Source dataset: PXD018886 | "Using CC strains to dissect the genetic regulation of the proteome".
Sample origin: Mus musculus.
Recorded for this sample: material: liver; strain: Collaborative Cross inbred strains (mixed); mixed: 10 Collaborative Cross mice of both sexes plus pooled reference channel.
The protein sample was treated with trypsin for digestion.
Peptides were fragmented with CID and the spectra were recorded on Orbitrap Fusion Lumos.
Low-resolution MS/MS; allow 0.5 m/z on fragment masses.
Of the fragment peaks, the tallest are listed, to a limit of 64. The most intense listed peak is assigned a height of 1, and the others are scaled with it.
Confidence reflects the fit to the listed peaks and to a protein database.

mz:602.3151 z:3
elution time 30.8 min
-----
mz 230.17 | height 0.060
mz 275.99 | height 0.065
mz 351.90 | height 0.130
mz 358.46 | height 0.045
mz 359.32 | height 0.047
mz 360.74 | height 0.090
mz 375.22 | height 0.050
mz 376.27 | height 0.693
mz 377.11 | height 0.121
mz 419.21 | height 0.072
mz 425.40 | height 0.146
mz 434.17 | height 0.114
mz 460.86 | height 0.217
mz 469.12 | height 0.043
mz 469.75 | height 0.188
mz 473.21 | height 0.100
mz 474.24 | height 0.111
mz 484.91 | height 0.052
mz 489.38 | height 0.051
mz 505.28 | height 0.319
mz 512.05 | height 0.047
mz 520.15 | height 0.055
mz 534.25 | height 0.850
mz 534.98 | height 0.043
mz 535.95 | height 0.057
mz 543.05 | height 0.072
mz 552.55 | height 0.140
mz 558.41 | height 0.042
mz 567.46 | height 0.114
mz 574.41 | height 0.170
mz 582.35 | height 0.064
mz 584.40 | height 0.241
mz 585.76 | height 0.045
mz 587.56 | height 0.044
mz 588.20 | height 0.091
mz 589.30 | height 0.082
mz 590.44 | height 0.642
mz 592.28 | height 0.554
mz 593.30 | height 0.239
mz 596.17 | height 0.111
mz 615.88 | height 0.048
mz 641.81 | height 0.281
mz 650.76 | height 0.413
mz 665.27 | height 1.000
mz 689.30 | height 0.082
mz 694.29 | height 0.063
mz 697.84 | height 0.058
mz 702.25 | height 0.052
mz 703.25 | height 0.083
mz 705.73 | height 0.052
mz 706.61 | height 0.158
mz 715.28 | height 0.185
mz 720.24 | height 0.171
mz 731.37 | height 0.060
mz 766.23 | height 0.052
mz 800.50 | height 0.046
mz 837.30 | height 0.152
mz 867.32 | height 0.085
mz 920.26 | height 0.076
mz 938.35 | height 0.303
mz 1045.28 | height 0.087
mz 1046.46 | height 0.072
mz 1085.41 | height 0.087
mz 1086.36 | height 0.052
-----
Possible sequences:
* (+229.16)-MGFSNATFQSEK(+229.16) [secure, 99%]
Modifications: a TMT 6/10/11-plex tag on the N-terminus and a TMT 6/10/11-plex tag on K12
Molecular formula: C74[13C]8H127N17[15N]2O24S
Precursor error: +0.2 ppm
Share of listed intensity explained: 55%
Backbone bonds with an ion: 8 of 11
Measured neutral mass: 1803.923 Da
Termini: one end was not made by the enzyme
Peak identities: y1 (376.27), y2 (505.28), y3 (592.28), y4 (720.24), y4++ (360.74), y5 (867.32), y5++ (434.17), y6++ (484.91), y7++ (520.15), y10++ (694.29), b5 (766.23), b6 (837.30), b6++ (419.21), b7 (938.35), b7++ (469.75), b8 (1085.41), b10++ (650.76), b11++ (715.28), y4-H2O (702.25), y4-NH3 (703.25), b7-H2O++ (460.86), b8-H2O++ (534.25), b10-H2O++ (641.81), y1 iso1 (377.11), y3 iso1 (593.30), b8 iso1 (1086.36)